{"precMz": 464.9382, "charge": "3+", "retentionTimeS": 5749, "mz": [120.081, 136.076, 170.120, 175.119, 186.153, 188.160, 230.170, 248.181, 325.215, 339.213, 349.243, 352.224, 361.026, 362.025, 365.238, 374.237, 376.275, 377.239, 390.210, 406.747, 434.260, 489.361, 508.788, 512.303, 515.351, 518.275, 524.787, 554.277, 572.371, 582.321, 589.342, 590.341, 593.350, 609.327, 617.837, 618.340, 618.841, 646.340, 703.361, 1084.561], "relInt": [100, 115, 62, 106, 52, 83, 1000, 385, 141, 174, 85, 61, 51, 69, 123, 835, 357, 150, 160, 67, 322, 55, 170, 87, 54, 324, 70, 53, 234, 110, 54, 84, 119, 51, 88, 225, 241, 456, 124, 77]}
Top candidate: [TMT6plex]-FGPDGTGRK[TMT6plex] [0.98]
Matched intensity: 57%
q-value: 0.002
Taxon: Homo sapiens
Fragment matches: 120.081 (Imm-F) | 230.170 (cleaved tag) | 349.243 (a1) | 374.237 (y5^2) | 376.275 (y1) | 377.239 (b1) | 434.260 (b2) | 508.788 (y8^2) | 515.351 (y2-NH3) | 572.371 (y3-NH3) | 618.340 (a4) | 646.340 (b4) | 703.361 (b5)

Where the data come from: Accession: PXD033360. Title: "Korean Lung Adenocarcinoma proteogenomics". The sample was sourced from Homo sapiens. Recorded for this sample: material: lung tissue; clinical group: never-smoker lung adenocarcinoma without EGFR or ALK alteration; extract: tryptic peptides, high-pH reversed-phase fraction, global proteome; fraction: 10. The digesting enzyme was trypsin. Fragmentation was carried out by HCD, with Q Exactive as the instrument.